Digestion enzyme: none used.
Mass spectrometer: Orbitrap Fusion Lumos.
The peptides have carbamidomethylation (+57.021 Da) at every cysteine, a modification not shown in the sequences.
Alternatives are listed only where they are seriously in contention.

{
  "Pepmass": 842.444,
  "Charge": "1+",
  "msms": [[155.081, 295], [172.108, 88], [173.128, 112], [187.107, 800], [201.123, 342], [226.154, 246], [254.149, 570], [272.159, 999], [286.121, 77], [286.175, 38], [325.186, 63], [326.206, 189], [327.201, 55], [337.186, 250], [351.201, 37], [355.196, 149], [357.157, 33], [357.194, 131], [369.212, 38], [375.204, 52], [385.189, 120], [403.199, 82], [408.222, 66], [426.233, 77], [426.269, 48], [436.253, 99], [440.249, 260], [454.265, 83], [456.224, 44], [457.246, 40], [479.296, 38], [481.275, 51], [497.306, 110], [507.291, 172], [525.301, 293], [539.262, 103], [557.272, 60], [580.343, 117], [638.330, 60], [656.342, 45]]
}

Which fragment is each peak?
internal-PG (155.081) | a2 (173.128) | y2 (187.107) | b2 (201.123) | internal-PGV (254.149) | b3 (272.159) | internal-MPG (286.121) | y3 (286.175) | y4-H2O (325.186) | internal-PGVP (351.201) | internal-AMPG (357.157) | a4 (375.204) | b4-H2O (385.189) | b4 (403.199) | y5 (440.249) | b6-H2O (539.262) | b6 (557.272) | b7-H2O (638.330) | b7 (656.342)

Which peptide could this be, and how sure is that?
{"TVAMPGVPA": "99%"}

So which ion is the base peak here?
The ion at m/z 272.159 is b3, corresponding to the first 3 residues (TVA), charge 1+.

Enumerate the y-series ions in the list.
y2, y3 and y5.

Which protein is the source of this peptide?
Large proline-rich protein BAG6 (BAG6, P46379, Homo sapiens), residues 633 to 641.